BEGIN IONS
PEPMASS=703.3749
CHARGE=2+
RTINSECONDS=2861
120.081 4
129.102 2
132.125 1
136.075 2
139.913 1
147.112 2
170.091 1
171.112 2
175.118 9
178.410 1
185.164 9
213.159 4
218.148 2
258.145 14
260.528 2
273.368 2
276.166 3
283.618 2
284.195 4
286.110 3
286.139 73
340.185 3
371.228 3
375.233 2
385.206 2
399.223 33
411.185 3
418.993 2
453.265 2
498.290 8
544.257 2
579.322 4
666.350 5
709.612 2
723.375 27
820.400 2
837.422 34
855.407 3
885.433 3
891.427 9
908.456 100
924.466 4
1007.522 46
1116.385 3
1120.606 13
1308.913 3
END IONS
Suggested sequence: DGLLVANGSGFVTR
Confidence: 99%
Next best: none
Chemical formula: C61H100N18O20; Theoretical neutral mass: 1404.7361 Da; Precursor error: -0.6 ppm; Explained intensity: 88%; Backbone bonds with an ion: 10 of 13; Source protein: Peroxisome proliferator-activated receptor delta (PPARD, Q03181); Order not fixed by the main ion series: D1-L3, G10-F11
Assigned peaks: 120.081 is imm F, 171.112 is int GL, 175.118 is y1, 185.164 is int LV-28, 213.159 is int LV, 258.145 is a3, 276.166 is y2, 284.195 is int GLL, 286.139 is b3, 371.228 is a4, 375.233 is y3, 399.223 is b4, 498.290 is b5, 579.322 is y5, 666.350 is y6, 723.375 is y7, 837.422 is y8, 891.427 is y9-17, 908.456 is y9, 1007.522 is y10, 1120.606 is y11

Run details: The sample material stems from Homo sapiens. Enzyme: trypsin. MS/MS fragmentation: HCD.